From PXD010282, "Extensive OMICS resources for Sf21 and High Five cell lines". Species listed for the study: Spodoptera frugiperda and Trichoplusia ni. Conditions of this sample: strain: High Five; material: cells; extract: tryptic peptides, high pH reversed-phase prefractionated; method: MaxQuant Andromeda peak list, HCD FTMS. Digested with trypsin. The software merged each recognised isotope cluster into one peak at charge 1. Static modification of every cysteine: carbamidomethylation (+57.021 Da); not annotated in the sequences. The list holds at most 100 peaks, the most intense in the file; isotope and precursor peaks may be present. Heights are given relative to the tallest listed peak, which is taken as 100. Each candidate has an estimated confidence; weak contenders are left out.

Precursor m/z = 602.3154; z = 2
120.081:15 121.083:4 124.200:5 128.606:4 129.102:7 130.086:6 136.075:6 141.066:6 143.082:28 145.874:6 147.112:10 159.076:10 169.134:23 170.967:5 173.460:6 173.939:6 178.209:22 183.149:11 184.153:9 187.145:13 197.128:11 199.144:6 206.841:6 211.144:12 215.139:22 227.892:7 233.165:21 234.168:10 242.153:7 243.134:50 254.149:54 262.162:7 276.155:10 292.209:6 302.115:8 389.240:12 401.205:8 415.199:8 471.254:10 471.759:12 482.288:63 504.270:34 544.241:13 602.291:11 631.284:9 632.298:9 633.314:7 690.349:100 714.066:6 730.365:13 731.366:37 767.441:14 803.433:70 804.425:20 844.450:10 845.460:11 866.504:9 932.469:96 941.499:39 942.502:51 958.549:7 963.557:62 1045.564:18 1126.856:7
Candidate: GTLEIWDLEK (high)
PTMs: none; Formula: C55H86N12O18; Calculated monoisotopic mass: 1202.6183 Da; Bonds covered: 8 of 9; Observed mass: 1202.616 Da; Stretches of unproven order: G1-T2
What each peak is: 690.349 (y5), 932.469 (y7), 803.433 (y6), 254.149 (b3-H2O), 504.270 (y4), 1045.564 (y8), 544.241 (internal EIWD), 389.240 (y3), 159.076 (b2), 147.112 (y1), 276.155 (y2), 415.199 (internal IWD), 401.205 (b4), 129.102 (y1-H2O), 141.066 (b2-H2O), 130.086 (y1-NH3)